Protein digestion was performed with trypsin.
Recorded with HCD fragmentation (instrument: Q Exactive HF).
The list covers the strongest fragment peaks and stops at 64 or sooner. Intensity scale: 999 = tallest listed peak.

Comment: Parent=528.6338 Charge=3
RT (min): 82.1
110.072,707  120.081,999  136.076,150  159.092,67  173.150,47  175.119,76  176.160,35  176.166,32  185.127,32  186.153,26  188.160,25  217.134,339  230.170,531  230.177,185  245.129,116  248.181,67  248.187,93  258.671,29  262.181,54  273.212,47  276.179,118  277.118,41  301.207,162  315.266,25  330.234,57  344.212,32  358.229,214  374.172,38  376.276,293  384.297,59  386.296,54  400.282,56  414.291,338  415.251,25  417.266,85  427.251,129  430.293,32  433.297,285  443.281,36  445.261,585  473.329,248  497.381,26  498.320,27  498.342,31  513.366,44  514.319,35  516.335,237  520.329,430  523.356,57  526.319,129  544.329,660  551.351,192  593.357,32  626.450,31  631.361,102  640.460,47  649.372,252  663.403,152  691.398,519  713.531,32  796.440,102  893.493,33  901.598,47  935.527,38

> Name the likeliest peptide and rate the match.
[TMT6plex]-QSVFPFESGK[TMT6plex], very high

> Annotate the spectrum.
* 120.08 = immonium F
* 217.13 = FP-CO internal
* 230.17 = whole tag
* 245.13 = FP internal
* 277.12 = FE internal
* 330.23 = a1
* 358.23 = b1
* 374.17 = PFE internal
* 376.28 = y1
* 417.27 = a2
* 427.25 = b2-H2O
* 433.30 = y2
* 445.26 = b2
* 516.34 = a3
* 520.33 = y3
* 526.32 = b3-H2O
* 544.33 = b3
* 631.36 = y4-H2O
* 649.37 = y4
* 663.40 = a4
* 691.40 = b4
* 796.44 = y5
* 893.49 = y6
* 935.53 = b6

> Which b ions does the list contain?
b1, b2, b3, b4 and b6.

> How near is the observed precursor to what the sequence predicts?
By calculation the m/z is 528.6326, which means an error of +2.2 ppm.

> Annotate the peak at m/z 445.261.
m/z: 445.261 | Ion: b2 | Description: the first 2 residues (QS), charge 1+